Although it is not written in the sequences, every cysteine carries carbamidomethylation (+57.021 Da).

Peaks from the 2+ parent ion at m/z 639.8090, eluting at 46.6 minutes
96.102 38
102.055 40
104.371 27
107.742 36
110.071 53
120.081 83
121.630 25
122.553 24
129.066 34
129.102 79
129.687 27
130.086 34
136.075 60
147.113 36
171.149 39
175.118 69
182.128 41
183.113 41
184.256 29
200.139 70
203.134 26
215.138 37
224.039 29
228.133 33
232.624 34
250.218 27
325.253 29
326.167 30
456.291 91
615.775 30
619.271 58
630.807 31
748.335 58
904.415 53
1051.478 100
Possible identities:
1. QVFGVEPDMTR - 90%
Modifications: none | Chemical formula: C55H87N15O18S | Theoretical neutral mass: 1277.6074 Da | Error: -3.1 ppm | Explained intensity: 33% | Bonds covered: 3 of 10 | Observed mass: 1277.603 Da
Identified fragments: 1051.478 [y9] | 120.081 [imm. F] | 200.139 [a2] | 175.118 [y1] | 904.415 [y8] | 102.055 [imm. E] | 228.133 [b2] | 630.807 [p-H2O 2+] | 326.167 [int VEP]

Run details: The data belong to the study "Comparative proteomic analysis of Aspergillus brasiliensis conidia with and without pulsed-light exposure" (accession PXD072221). Sample source (organism): Aspergillus brasiliensis CBS 101740. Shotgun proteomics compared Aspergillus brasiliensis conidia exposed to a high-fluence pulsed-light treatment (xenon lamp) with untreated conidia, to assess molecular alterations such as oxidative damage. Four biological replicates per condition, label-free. Conditions of this sample: strain: CBS 101740; material: conidia; treatment: pulsed light; dose: 1.24 J/cm2. The protease here was trypsin. The spectra were recorded on Q Exactive HF.